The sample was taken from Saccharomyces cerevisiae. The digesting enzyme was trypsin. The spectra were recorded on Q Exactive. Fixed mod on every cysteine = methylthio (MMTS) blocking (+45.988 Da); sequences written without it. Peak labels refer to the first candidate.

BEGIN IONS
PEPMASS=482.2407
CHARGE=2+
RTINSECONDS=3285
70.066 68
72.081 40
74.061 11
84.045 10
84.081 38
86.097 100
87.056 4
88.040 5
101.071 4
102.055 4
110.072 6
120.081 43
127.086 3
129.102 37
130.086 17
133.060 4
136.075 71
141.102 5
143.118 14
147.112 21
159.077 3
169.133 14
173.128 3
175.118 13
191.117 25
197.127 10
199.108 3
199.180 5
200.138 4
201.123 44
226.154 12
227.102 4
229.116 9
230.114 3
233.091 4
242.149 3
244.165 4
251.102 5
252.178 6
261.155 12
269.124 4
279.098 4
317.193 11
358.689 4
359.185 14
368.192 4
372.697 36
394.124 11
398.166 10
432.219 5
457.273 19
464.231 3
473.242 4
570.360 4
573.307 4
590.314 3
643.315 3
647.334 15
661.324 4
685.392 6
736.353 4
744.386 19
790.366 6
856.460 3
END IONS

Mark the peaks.
mz,ion
147.11,y1
261.16,y2
457.27,y4
570.36,y5
685.39,y6
279.10,b2
394.12,b3
129.10,y1-H2O
130.09,y1-NH3
251.10,a2
473.24,precursor-H2O^2+
169.13,int. PV-CO
197.13,int. PV
201.12,int. DL-CO
229.12,int. DL
70.07,Imm-P
72.08,Imm-V
84.08,Imm-K-NH3
86.10,Imm-L/I
87.06,Imm-N
88.04,Imm-D
136.08,Imm-Y

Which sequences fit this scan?
YDDLPVNK (prob. 0.95)

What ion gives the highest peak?
m/z: 86.097 | Ion: Imm-L/I | Description: the immonium ion of leucine or isoleucine

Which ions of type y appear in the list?
y1, y2, y4, y5 and y6.

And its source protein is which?
Probable serine/threonine-protein kinase HSL1 (HSL1, P34244), residues 372 to 379.